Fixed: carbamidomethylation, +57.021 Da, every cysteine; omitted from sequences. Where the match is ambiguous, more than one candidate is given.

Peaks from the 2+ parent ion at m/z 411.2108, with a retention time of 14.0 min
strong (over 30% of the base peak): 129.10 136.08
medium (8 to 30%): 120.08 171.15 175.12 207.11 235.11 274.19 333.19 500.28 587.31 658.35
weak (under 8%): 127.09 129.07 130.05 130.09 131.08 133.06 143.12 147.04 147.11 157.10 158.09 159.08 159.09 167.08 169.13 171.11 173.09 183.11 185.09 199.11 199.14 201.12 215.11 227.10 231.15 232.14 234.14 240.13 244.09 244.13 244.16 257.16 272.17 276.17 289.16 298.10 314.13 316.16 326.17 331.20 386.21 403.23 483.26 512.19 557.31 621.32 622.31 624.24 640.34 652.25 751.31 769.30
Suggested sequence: YASPEVR
Certainty: high, 99%
Modifications: none; Formula: C36H56N10O12; Precursor error: -1.1 ppm; Cleavages seen: 6 of 6; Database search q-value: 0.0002; Organism: Gallus gallus; Stretches of unproven order: none
Annotation: 131.08: internal AS-28 | 136.08: Imm-Y | 157.10: internal SP-28 | 158.09: y1-17 | 159.08: internal AS | 167.08: internal SP-18 | 175.12: y1 | 185.09: internal SP | 199.11: internal PE-28 | 207.11: a2 | 227.10: internal PE | 235.11: b2 | 257.16: y2-17 | 274.19: y2 | 314.13: internal SPE | 403.23: y3 | 500.28: y4 | 587.31: y5 | 640.34: y6-18 | 658.35: y6

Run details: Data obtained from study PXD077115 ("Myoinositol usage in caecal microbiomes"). Derived from Gallus gallus. Sample conditions: material: enrichment culture cell pellet from caecal digesta; treatment: 13C-labelled myo-inositol, 1 mM; dose: 1 mM; time: 8 hour incubation; medium: anaerobic minimal medium, 39 °C. Proteins were digested with trypsin. These are HCD spectra acquired on Q Exactive HF.